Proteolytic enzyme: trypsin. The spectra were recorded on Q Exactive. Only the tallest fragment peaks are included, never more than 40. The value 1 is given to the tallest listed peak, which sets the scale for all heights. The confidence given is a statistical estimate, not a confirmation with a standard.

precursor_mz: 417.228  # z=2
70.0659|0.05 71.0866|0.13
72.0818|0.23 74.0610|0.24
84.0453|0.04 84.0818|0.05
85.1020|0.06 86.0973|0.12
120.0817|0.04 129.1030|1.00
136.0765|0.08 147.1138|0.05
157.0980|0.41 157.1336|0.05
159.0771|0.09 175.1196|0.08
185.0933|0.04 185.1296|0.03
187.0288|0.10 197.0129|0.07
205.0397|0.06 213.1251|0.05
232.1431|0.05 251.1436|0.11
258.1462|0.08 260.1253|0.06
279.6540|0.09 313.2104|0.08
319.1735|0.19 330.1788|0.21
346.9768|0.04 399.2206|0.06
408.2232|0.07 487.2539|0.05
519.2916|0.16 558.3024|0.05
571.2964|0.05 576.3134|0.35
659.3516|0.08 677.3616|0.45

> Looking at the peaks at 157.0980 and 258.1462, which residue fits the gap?
The difference is 101.0482, which corresponds to threonine (T), residue mass 101.0477.

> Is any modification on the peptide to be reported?
No modifications to list.

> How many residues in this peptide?
Number of residues: 9.

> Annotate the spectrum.
y1 175.1196
y2 232.1431
y3 319.1735
y5 519.2916
y6 576.3134
y7 677.3616
b2 157.0980
b3 258.1462
y5-H2O 2+ 251.1436
y6-H2O 558.3024
y6-H2O 2+ 279.6540
y7-H2O 659.3516
y7-H2O 2+ 330.1788
a2 129.1030
p-H2O 2+ 408.2232
internal TG 159.0771
internal TGT 260.1253
imm V 72.0818
imm T 74.0610

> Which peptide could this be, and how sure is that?
GVTGTVSGR - 99%

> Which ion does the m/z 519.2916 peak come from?
That peak, m/z 519.2916, is y5: the last 5 residues (TVSGR), charge 1+.